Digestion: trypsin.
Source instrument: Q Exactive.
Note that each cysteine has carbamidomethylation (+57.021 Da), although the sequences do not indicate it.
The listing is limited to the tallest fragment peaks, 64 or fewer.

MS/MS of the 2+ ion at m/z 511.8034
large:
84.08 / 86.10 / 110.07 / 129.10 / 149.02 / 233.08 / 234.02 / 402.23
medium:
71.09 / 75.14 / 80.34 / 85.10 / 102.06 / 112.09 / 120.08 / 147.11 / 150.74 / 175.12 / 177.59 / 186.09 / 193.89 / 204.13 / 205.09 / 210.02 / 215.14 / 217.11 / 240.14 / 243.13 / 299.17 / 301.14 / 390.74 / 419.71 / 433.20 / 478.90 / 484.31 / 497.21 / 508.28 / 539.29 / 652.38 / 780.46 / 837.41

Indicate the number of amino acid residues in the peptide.
9 residues.

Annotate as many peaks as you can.
imm K-NH3 at 84.08, imm L/I at 86.10, imm E at 102.06, imm H at 110.07, y1-H2O at 129.10, y1 at 147.11, y2 at 204.13, a2 at 215.14, b2 at 243.13, y7^2+ at 390.74, y4 at 402.23, b4 at 484.31, y5 at 539.29, y6 at 652.38, y7 at 780.46

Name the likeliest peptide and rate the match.
LEKIHPTGK (prob. 99%)